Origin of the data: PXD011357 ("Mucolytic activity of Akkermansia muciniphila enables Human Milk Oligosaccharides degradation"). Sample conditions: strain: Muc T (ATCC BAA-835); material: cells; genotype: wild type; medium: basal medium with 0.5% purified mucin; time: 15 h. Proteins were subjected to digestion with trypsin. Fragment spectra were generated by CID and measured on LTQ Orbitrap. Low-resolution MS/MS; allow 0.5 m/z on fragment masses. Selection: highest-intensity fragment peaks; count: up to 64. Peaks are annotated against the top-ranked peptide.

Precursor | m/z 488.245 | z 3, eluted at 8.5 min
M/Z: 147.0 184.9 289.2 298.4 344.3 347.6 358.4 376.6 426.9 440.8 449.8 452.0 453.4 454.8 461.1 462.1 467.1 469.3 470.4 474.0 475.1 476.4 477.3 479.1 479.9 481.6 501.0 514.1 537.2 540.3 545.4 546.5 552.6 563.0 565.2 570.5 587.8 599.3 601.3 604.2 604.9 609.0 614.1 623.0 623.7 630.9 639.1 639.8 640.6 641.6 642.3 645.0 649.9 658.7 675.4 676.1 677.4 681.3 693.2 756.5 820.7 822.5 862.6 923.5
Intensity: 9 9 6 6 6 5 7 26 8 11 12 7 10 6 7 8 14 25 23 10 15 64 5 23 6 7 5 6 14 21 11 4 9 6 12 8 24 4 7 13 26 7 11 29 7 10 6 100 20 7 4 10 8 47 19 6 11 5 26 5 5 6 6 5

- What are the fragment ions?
  658.7 = b13 2+, 376.6 = b8-H2O 2+, 693.2 = y6, 469.3 = b5, 587.8 = b11 2+, 540.3 = b6, 675.4 = y6-H2O, 449.8 = b9 2+, 565.2 = y5, 440.8 = b9-H2O 2+, 453.4 = y8-H2O 2+, 645.0 = y13-H2O 2+, 147.0 = y1, 649.9 = b13-H2O 2+, 462.1 = y8 2+, 822.5 = y7, 289.2 = y3, 923.5 = y8

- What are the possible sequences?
  RAAAVATEQEM[+15.9949]AAK (probable, 90%)

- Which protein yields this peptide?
  Flotillin-like protein FloA (floA, B2UQ16), residues 276 to 289.

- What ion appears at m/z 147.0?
  The ion observed at m/z 147.0 is y1. It represents the last residue (K), charge 1+.